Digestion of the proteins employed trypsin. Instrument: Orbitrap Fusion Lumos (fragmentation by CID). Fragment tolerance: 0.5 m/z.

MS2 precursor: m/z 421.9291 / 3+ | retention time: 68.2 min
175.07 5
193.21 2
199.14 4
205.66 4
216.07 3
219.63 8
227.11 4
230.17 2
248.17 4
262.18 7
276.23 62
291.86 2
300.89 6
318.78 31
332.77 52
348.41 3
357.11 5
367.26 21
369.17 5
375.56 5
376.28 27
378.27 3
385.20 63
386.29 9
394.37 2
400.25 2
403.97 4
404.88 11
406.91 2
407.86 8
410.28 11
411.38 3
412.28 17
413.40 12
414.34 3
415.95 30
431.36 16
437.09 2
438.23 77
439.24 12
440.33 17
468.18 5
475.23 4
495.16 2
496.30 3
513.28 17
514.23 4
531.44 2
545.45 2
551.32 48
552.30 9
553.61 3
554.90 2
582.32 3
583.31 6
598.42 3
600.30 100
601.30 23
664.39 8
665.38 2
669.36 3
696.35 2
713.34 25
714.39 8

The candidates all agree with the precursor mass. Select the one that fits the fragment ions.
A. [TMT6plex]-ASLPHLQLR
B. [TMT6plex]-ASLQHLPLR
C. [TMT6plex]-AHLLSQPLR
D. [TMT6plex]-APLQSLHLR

It's C: [TMT6plex]-AHLLSQPLR.

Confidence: 0.99
Annotation: 175.07 (y1) | 219.63 (b2^2+) | 276.23 (b3^2+) | 332.77 (b4^2+) | 367.26 (b5-18^2+ or y3-18) | 376.28 (b5^2+) | 385.20 (y3) | 386.29 (y3 M+1) | 404.88 (y7-18^2+) | 410.28 (a2) | 415.95 (precursor-18^3+) | 431.36 (b6-18^2+) | 438.23 (b2) | 439.24 (b2 M+1) | 440.33 (b6^2+) | 513.28 (y4) | 514.23 (y4 M+1) | 551.32 (b3) | 552.30 (b3 M+1) | 600.30 (y5) | 601.30 (y5 M+1) | 664.39 (b4) | 665.38 (b4 M+1) | 713.34 (y6) | 714.39 (y6 M+1)